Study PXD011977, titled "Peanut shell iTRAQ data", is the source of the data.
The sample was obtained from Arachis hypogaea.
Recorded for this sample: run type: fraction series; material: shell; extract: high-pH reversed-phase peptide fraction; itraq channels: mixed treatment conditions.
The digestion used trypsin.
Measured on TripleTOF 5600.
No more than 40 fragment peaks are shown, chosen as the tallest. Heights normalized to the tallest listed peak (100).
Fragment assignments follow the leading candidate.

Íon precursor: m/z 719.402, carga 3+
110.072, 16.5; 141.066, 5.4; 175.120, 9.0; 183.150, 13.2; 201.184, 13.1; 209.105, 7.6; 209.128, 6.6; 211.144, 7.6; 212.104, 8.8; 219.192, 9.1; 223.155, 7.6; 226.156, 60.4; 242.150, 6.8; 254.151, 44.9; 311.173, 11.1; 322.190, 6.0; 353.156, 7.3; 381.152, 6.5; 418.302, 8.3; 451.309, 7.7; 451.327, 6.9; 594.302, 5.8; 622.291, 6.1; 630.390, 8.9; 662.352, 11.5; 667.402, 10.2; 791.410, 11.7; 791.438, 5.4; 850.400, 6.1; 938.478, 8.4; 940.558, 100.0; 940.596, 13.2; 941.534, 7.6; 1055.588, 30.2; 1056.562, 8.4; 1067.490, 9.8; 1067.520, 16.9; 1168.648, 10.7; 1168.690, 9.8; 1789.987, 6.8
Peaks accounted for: 418.302 b1+; 451.327 y1+; 667.402 y3+; 791.410 b4+; 938.478 b5+; 1067.520 b6+
Proposed sequence: (itraq8)-LEDEFEPIVLSEK(itraq8)
Estimated confidence: fairly high, 90%
Also possible: n/a
Mods: an iTRAQ 8-plex tag on the N-terminus and an iTRAQ 8-plex tag on K13
Monoisotopic mass: 2155.1874 Da
Backbone bonds with an ion: 6 of 12
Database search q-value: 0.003
Neutral mass: 2155.184 Da